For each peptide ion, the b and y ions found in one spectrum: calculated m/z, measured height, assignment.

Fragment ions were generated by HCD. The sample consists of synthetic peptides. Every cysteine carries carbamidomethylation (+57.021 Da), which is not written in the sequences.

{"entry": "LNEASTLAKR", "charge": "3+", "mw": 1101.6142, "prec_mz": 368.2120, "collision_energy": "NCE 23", "moz": [175.1190,228.1343,244.1712,294.6950,303.2139,338.2110,357.1768,373.7296,374.2510,438.2509,487.3351,495.2724,588.3828,675.4148,746.4519], "h": [5,17,2,2,2,15,2,30,11,54,4,100,5,14,10], "ion": ["y1","b2","y4++","y5++","y2","y6++","b3","y7++","y3","y8++","y4","y9++","y5","y6","y7"]}

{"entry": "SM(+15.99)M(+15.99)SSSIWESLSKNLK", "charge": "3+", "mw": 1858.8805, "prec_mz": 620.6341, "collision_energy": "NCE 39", "moz": [147.1128,235.0747,260.1969,374.2398,382.1101,395.2451,469.1421,502.3347,552.8060,589.3668,702.4509,789.4828,918.5255,1104.6047], "h": [73,100,23,45,25,17,16,33,10,80,24,87,51,46], "ion": ["y1","b2","y2","y3","b3","y7++","b4","y4","y9++","y5","y6","y7","y8","y9"]}

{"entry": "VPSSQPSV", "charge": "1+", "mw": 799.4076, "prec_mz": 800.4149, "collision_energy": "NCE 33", "moz": [197.1284,205.1183,284.1605,302.1711,371.1925,430.2296,499.2511,517.2617,596.3038,683.3359,701.3464], "h": [31,21,27,100,20,6,99,2,4,8,31], "ion": ["b2","y2","b3","y3","b4","y4","b5","y5","b6","b7","y7"]}

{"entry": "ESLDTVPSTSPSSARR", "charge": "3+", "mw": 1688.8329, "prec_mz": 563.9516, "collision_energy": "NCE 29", "moz": [175.1190,217.0819,337.1906,380.7067,431.2305,445.1929,474.7465,523.2729,546.2406,572.8071,623.3309,645.3090,673.3740,680.8444,737.3864,742.3618,760.4060,780.9025,861.4537,948.4857,1045.5385], "h": [2,4,1,1,1,1,2,100,1,13,19,1,1,22,9,1,1,2,1,1,1], "ion": ["y1","b2","y6++","y7++","y8++","b4","y9++","y10++","b5","y11++","y12++","b6","y6","y13++","y14++","b7","y7","y15++","y8","y9","y10"]}

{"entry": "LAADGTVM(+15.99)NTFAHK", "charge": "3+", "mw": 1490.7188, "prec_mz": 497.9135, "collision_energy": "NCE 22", "moz": [147.1128,185.1284,256.1656,284.1717,302.1661,355.2088,359.1876,371.1925,428.2140,432.7053,482.2395,502.2773,529.2617,532.7633,561.2740,603.3250,618.7875,628.3301,654.3061,673.3139,689.8246,717.3679,775.3655,864.4033,963.4717,1064.5193,1121.5408], "h": [2,32,3,2,1,1,1,2,1,2,2,2,1,1,12,1,16,1,100,1,41,3,1,3,1,1,1], "ion": ["y1","b2","b3","y2","y5++","y3","y6++","b4","b5","y7++","y8++","y4","b6","y9++","y10++","y5","y11++","b7","y12++","b13++","y13++","y6","b8","y7","y8","y9","y10"]}

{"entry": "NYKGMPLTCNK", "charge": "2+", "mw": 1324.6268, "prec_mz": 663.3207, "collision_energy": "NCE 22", "moz": [147.1128,261.1557,278.1135,406.2085,421.1864,463.2299,522.2341,524.7675,594.2704,606.2992,635.3181,732.3709,804.4073,863.4114,905.4550,920.4329,1048.5278,1065.4856,1179.5286], "h": [7,9,34,13,11,11,11,100,54,25,6,89,6,7,8,97,33,6,5], "ion": ["y1","y2","b2","b3","y3","b4","y4","y9++","b5","y10++","y5","y6","b7","y7","b8","y8","y9","b9","b10"]}

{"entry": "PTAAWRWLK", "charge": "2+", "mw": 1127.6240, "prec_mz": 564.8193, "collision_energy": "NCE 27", "moz": [147.1128,199.1077,260.1969,270.1448,341.1819,342.1848,430.2505,435.2245,446.2762,465.7690,491.7665,516.2929,527.2612,602.3773,683.3624,788.4566,859.4937,869.4417,930.5308,982.5258,1031.5785], "h": [47,45,11,21,16,5,3,16,8,28,24,50,3,14,9,39,44,13,100,38,60], "ion": ["y1","b2","y2","b3","b4","b6++","y6++","b7++","y3","y7++","b8++","y8++","b5","y4","b6","y5","y6","b7","y7","b8","y8"]}

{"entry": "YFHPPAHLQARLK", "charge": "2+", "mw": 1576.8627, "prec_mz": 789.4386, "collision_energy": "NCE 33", "moz": [147.1128,433.2720,448.1979,487.3351,517.3169,545.2507,565.8433,615.3937,634.3727,659.8438,707.9069,713.3406,728.4777,850.3995,865.5366,936.5737,1033.6265,1130.6793,1267.7382], "h": [3,2,67,1,13,2,93,4,20,1,2,1,4,1,5,5,25,100,2], "ion": ["y1","y7++","b3","y4","y9++","b4","y10++","y5","y11++","b11++","y12++","b6","y6","b7","y7","y8","y9","y10","y11"]}

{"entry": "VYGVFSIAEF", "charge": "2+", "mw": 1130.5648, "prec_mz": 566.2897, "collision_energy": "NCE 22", "moz": [166.0863,263.1390,295.1288,320.1605,366.1660,419.2289,566.2820,566.2973,837.4505,966.4931], "h": [100,9,9,8,12,18,92,92,13,16], "ion": ["y1","b2","y2","b3","y3","b4","y5","b5","b8","b9"]}

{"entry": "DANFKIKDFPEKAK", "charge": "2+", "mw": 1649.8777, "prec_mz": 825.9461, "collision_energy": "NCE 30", "moz": [147.1128,187.0713,218.1499,301.1143,346.2449,448.1827,572.3402,602.3585,653.3273,675.8926,689.3617,717.3748,719.4086,732.9141,752.8934,768.4327,817.4567,834.4356,932.4836,962.5306,1075.6146,1079.5520,1203.7096,1305.6473], "h": [38,22,50,98,43,38,53,14,13,32,54,41,73,24,51,38,100,31,32,52,47,20,27,13], "ion": ["y1","b2","y2","b3","y3","b4","y5","y10++","b11++","y11++","b6","b12++","y6","y12++","b13++","y13++","b7","y7","b8","y8","y9","b9","y10","b11"]}